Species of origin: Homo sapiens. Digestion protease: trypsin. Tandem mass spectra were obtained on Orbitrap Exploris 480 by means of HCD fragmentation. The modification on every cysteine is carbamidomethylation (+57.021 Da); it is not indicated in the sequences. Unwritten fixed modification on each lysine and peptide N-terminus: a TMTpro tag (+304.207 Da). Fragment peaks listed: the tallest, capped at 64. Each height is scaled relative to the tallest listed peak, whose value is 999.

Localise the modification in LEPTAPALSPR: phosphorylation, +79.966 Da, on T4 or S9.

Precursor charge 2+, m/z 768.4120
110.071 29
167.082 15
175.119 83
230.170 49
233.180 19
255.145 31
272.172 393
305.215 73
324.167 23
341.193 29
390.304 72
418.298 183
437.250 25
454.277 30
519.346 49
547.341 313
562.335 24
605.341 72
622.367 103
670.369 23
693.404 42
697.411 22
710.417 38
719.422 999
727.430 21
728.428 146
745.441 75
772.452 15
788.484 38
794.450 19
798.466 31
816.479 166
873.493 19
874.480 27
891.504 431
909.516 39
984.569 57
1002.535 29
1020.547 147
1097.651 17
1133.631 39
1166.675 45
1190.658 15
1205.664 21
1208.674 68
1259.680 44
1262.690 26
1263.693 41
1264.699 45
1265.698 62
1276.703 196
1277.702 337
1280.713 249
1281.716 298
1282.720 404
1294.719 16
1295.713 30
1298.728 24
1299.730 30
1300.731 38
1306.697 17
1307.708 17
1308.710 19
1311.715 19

Looking at b4 at 745.441, b5 at 816.479 and b7 at 984.569, the match is with S9, not with T4. The modification lies on S9, hence LEPTAPALS[Phospho]PR.

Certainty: 0.99
Ions assigned: 719.422 prec-H3PO4^2; 891.504 y9-H3PO4; 272.172 y2; 547.341 b2; 418.298 b1; 816.479 b5; 1020.547 y10-H3PO4; 622.367 y6-H3PO4; 175.119 y1; 745.441 b4; 305.215 intact tag; 390.304 a1; 984.569 b7; 519.346 a2; 1166.675 b9-H3PO4; 693.404 y7-H3PO4; 788.484 a5; 255.145 y2-NH3; 798.466 b5-H2O; 454.277 y4-H3PO4; 341.193 y3-H3PO4; 727.430 b4-H2O; 794.450 y8-H3PO4; 1097.651 b8